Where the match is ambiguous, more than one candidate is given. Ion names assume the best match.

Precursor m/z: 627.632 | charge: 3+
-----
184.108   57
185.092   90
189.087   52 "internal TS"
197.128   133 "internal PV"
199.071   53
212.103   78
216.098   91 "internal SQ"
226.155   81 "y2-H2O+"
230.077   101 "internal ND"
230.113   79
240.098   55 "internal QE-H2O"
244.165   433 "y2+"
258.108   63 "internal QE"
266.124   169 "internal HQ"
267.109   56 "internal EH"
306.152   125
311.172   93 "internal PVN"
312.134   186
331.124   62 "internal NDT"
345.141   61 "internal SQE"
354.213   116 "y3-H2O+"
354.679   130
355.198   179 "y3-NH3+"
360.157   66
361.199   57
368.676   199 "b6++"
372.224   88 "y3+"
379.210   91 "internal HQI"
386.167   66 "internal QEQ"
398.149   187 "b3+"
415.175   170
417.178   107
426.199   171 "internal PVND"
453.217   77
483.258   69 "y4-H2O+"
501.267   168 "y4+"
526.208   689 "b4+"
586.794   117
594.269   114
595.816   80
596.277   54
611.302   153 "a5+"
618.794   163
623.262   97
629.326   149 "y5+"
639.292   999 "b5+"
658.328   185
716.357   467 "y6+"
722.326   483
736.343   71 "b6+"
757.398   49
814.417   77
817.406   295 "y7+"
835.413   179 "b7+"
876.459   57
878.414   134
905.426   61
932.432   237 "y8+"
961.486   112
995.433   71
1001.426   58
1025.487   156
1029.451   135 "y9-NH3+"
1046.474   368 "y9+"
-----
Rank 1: MEHQIPVNDTSQEQPK (prob. 99%)
Protein match: DUF883 domain-containing protein (CT1767, Q8KBL9); Taxon: Chlorobaculum tepidum; Measured neutral mass: 1879.874 Da; Order taken from the database: M1-H3, P15-K16
Likely also present: QTFGVGAGQM(ox)SR, charge 2, m/z 627.80; its peaks: b2+ 230.113, y5+ 594.269, y7+ 722.326, y9+ 878.414, y10+ 1025.487

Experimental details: Biological source: Chlorobaculum tepidum TLS. Conditions of this sample: material: whole cell lysate; time: 20 hours post incubation. The protease used was trypsin. Fragmentation | HCD.